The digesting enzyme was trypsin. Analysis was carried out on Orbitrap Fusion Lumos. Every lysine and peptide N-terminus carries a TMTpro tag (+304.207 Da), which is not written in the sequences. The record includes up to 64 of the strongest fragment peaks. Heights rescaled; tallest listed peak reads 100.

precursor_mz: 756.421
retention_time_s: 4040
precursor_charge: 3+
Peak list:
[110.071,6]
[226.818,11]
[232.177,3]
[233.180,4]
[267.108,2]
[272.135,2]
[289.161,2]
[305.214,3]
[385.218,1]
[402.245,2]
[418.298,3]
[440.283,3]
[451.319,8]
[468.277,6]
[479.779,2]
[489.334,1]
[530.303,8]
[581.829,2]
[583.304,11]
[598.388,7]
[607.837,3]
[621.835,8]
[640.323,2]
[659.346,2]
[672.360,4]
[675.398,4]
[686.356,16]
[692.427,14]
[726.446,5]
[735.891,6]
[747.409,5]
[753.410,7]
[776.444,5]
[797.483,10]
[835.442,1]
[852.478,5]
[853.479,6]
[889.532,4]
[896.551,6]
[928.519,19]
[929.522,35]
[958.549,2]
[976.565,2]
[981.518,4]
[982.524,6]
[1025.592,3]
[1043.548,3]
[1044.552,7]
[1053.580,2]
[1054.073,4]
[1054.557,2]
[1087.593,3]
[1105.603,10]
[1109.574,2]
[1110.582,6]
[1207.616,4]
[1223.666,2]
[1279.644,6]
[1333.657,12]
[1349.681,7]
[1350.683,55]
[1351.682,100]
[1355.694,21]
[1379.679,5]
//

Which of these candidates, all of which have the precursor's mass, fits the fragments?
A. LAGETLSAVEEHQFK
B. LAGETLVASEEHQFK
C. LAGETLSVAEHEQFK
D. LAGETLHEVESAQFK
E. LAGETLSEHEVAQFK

Option E. Totals of matched b and y ions: 10 for A, 11 for B, 10 for C, 11 for D and 18 for E.

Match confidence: secure, 99%
Identified fragments:
| m/z | ion |
|---|---|
| 686.356 | b10++ |
| 797.483 | y4 |
| 1105.603 | b8 |
| 621.835 | b9++ |
| 451.319 | y1 |
| 598.388 | y2 |
| 896.551 | y5 |
| 110.071 | immonium H |
| 735.891 | b11++ |
| 726.446 | y3 |
| 776.444 | b5 |
| 889.532 | b6 |
| 675.398 | b4 |
| 305.214 | tag ion |
| 418.298 | b1 |
| 1025.592 | y6 |
| 1087.593 | b8-H2O |
| 581.829 | y7++ |
| 976.565 | b7 |
| 958.549 | b7-H2O |
| 835.442 | b13++ |
| 489.334 | b2 |
Likely co-fragmented peptide: YDGLVEQLGGR (2+), giving y3 289.161, y4 402.245, y5 530.303, b2 583.304, b3 640.323, y6 659.346, b4 753.410, b5 852.478, y9 928.519, b6 981.518, y10 1043.548, b7 1109.574